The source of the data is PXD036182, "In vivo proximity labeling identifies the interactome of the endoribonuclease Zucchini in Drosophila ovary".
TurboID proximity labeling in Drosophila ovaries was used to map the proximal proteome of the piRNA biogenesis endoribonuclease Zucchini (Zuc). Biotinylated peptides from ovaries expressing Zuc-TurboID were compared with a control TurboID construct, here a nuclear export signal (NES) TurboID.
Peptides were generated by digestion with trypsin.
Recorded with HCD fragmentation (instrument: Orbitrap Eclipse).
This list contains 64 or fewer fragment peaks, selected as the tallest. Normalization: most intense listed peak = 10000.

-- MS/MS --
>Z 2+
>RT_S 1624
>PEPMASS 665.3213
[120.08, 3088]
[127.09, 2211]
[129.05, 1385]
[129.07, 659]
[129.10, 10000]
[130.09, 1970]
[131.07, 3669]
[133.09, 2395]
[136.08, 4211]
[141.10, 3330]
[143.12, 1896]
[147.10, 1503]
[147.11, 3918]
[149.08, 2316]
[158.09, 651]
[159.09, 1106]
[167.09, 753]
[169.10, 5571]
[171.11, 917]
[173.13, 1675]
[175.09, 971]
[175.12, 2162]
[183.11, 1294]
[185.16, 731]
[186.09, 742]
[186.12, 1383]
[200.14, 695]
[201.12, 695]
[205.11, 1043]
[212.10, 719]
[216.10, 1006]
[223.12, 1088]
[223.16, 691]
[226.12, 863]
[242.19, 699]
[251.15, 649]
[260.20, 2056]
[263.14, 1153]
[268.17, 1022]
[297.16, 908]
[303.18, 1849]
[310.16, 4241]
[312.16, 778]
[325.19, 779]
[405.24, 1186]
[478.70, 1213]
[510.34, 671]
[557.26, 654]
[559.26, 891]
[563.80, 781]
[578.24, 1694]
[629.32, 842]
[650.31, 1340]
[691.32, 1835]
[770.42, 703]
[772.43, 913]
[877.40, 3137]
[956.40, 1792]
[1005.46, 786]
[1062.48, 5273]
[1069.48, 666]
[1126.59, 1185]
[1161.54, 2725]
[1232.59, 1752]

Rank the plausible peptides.
1) PAVGQWIC[Carbamidomethyl]DAGR, almost certain

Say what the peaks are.
141.10 = a2, 158.09 = y1-NH3, 159.09 = Imm-W, 169.10 = b2, 175.12 = y1, 268.17 = b3, 303.18 = y3, 325.19 = b4, 578.24 = y5, 691.32 = y6, 877.40 = y7, 1005.46 = y8, 1062.48 = y9, 1161.54 = y10, 1232.59 = y11

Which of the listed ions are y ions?
y1, y3, y5, y6, y7, y8, y9, y10 and y11.